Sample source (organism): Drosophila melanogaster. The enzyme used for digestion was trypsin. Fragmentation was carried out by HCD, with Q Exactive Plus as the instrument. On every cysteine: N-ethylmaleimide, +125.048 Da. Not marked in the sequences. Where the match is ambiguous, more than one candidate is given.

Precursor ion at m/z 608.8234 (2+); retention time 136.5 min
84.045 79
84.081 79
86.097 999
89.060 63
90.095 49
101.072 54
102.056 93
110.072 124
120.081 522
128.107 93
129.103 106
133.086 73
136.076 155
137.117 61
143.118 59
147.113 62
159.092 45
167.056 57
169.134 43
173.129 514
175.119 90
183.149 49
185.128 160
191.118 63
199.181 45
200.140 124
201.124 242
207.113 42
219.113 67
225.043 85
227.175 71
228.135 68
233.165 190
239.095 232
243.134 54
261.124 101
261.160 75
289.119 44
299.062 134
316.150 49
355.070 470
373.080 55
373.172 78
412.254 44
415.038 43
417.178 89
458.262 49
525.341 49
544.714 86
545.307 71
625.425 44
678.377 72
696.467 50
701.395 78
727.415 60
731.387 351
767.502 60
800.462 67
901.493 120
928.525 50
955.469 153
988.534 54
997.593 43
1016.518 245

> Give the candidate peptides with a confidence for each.
SLDGIWNFVR[+10.0083]
Assignment confidence: 0.99

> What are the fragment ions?
  86.10 imm. L/I
  120.08 imm. F
  173.13 a2
  731.39 y5
  1016.52 y8
  201.12 b2
  185.13 y1
  901.49 y7
  373.17 b4
  545.31 y4
  316.15 b3
  159.09 imm. W

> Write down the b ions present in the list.
b2, b3 and b4.

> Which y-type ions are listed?
y1, y4, y5, y7 and y8.

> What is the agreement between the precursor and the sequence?
Compared with the calculated m/z (608.8211), the error amounts to +3.8 ppm.

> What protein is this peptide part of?
Beta-glucuronidase (CG15117, Q6NL66), residues 61 to 70 (shared; other genes: 2).